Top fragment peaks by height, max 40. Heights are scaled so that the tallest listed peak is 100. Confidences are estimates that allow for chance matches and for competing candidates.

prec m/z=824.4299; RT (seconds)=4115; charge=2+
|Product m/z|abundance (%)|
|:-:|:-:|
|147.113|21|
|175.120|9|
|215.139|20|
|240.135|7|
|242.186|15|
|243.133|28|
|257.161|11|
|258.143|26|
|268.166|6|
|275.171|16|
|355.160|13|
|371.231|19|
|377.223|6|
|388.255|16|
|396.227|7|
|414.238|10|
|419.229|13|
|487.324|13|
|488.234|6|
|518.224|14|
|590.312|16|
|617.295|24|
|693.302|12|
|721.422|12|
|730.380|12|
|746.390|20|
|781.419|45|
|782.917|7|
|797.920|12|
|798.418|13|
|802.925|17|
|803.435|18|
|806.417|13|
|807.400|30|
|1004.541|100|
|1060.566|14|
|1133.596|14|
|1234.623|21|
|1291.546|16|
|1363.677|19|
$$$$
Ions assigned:
147.113: y1
257.161: y2-H2O
258.143: y2-NH3
268.166: b2-NH3
275.171: y2
355.160: int(PGEA)
371.231: y3-NH3
388.255: y3
396.227: b3-H2O
414.238: b3
487.324: y4
488.234: int(KETE)
518.224: int(PGEAY)
617.295: int(PGEAYV)
721.422: y6
746.390: y13++
1004.541: y9
1133.596: y10
1234.623: y11
1363.677: y12
Proposed peptide: (+43.01)-LKETEPGEAYVIQK [85%]
Molecular formula: C73H118N18O25 | Precursor mass error: -3.8 ppm | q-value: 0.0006 | Neutral mass: 1646.845 Da | Residues whose order the peaks leave open: P6-E8, A9-Y10

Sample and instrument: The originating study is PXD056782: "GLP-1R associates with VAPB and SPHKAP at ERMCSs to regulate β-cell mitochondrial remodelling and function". The sample comes from Rattus norvegicus. Protease used: trypsin. Acquired on Q Exactive with HCD.